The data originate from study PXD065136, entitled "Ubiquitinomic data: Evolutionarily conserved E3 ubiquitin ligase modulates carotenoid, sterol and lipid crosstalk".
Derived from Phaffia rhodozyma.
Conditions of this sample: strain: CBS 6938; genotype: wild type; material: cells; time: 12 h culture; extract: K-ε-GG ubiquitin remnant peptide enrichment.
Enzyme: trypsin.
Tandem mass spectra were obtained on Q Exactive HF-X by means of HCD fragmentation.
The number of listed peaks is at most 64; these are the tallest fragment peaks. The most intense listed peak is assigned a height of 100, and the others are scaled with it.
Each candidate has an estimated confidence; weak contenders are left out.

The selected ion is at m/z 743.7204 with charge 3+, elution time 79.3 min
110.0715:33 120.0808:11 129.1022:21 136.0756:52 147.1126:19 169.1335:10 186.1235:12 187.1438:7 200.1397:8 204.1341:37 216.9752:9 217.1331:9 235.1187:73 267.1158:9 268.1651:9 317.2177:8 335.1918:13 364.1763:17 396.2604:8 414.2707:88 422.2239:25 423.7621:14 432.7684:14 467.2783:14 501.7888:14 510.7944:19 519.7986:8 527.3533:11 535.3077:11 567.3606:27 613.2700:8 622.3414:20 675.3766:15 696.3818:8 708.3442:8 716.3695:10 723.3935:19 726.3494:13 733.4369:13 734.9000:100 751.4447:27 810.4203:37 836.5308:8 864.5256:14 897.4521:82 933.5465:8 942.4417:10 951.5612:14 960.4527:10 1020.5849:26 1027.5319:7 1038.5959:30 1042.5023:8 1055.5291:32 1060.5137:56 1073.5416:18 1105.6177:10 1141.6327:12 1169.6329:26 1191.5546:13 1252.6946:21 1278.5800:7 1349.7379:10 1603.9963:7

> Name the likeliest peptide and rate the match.
TIRPVPSLSSMYSSTSLSSTK
Confidence: secure

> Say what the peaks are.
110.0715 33 ?
120.0808 11 ?
129.1022 21 y1-H2O+
136.0756 52 imm. Y
147.1126 19 y1+
169.1335 10 ?
186.1235 12 b3++
187.1438 7 a2+
200.1397 8 ?
204.1341 37 ?
216.9752 9 ?
217.1331 9 ?
235.1187 73 ?
267.1158 9 ?
268.1651 9 ?
317.2177 8 ?
335.1918 13 y3+
364.1763 17 ?
396.2604 8 ?
414.2707 88 ?
422.2239 25 y4+
423.7621 14 b8-H2O++
432.7684 14 b8++
467.2783 14 b9-H2O++
501.7888 14 ?
510.7944 19 b10-H2O++
519.7986 8 b10++
527.3533 11 ?
535.3077 11 y5+
567.3606 27 b5+
613.2700 8 ?
622.3414 20 y6+
675.3766 15 ?
696.3818 8 ?
708.3442 8 ?
716.3695 10 ?
723.3935 19 y7+
726.3494 13 ?
733.4369 13 b7-H2O+
734.9000 100 ?
751.4447 27 b7+
810.4203 37 y8+
836.5308 8 a8+
864.5256 14 b8+
897.4521 82 y9+
933.5465 8 b9-H2O+
942.4417 10 ?
951.5612 14 b9+
960.4527 10 ?
1020.5849 26 b10-H2O+
1027.5319 7 ?
1038.5959 30 b10+
1042.5023 8 y10-H2O+
1055.5291 32 ?
1060.5137 56 y10+
1073.5416 18 ?
1105.6177 10 ?
1141.6327 12 a11+
1169.6329 26 b11+
1191.5546 13 y11+
1252.6946 21 ?
1278.5800 7 y12+
1349.7379 10 ?
1603.9963 7 ?
Probable second peptide in the scan: HPFTTQTFLPLGK/2 at m/z 743.91, with y2+ 204.1341, b2+ 235.1187, y3+ 317.2177, y4+ 414.2707, y5+ 527.3533, b8+ 960.4527, b9+ 1073.5416, y10+ 1105.6177, y11+ 1252.6946, y12+ 1349.7379